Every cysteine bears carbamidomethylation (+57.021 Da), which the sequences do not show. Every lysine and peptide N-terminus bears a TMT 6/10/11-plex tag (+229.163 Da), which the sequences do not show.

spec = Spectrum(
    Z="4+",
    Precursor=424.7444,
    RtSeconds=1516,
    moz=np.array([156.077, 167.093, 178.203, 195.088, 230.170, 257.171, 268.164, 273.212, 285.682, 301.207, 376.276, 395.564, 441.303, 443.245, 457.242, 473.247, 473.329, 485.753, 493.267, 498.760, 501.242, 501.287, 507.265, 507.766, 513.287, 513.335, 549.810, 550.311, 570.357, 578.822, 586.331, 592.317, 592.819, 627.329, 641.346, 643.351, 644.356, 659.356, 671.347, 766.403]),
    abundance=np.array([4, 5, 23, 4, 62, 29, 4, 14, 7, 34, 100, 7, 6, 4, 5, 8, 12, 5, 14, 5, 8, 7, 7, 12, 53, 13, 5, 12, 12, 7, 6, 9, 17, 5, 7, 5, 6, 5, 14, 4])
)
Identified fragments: 167.093 GH-CO internal | 195.088 GH internal | 230.170 cleaved tag | 257.171 y2++ | 273.212 a1 | 285.682 y3++ | 301.207 b1 | 376.276 y1 | 501.242 NRET internal | 507.265 b7++ | 513.287 b3 | 513.335 y2 | 570.357 y3 | 592.317 b9++ | 627.329 b4 | 641.346 y9-NH3++ | 766.403 b5-NH3
Peptide call: APDNRETLGHK - very strong, 99%
PTMs: only the fixed ones; Formula: C67[13C]8H124N20[15N]2O22; Calculated mass: 1694.9470 Da; Protein match: Dolichyl-diphosphooligosaccharide--protein glycosyltransferase subunit STT3B (Stt3b, Q3TDQ1); Protein positions: 771-781; Taxon: Mus musculus; Measured neutral mass: 1694.948 Da

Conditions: Origin (species): Mus musculus. The sample: run type: fraction series; material: liver; genotype: Hlcs floxed; time: 24 h fasted; tmt mix: eGFP-injected control and iCre-injected Hlcs liver knockout; fraction: 15. Protease: trypsin. Measured on Orbitrap Fusion Lumos (HCD).